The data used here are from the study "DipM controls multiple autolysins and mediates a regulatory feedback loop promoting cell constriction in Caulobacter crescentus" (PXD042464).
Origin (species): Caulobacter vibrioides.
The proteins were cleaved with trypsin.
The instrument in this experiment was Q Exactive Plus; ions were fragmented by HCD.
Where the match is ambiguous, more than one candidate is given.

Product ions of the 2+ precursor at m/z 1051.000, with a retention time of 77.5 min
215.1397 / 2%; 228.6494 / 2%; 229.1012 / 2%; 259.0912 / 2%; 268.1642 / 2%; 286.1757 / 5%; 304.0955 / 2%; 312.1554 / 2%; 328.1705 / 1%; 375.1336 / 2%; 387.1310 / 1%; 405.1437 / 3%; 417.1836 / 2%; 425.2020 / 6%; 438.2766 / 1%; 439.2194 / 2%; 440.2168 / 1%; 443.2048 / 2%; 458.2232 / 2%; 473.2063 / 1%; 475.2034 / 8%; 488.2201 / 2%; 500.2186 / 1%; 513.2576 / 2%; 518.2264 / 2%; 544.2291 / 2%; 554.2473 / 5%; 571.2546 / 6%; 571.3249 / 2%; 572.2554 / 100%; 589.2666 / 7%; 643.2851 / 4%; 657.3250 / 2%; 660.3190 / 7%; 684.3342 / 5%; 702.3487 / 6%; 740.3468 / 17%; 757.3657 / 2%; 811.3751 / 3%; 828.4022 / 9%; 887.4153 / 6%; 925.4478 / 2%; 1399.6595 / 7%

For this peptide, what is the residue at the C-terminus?
E = glutamate.

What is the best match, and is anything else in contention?
GMDTLALPMVANFPAPPTEE, very strong

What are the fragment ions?
215.1397: internal-TL | 229.1012: internal-PM | 259.0912: y2-H2O | 268.1642: internal-TLA-H2O | 286.1757: internal-TLA | 304.0955: b3 | 328.1705: internal-PMV | 387.1310: b4-H2O | 405.1437: b4 | 425.2020: internal-PPTE | 475.2034: y4 | 500.2186: b5-H2O | 518.2264: b5 | 554.2473: y5-H2O | 571.2546: b6-H2O | 572.2554: y5 | 589.2666: b6 | 660.3190: internal-PMVANF | 684.3342: b7-H2O | 702.3487: b7 | 740.3468: y7 | 887.4153: y8 | 1399.6595: y13

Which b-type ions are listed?
b3, b4, b5, b6 and b7.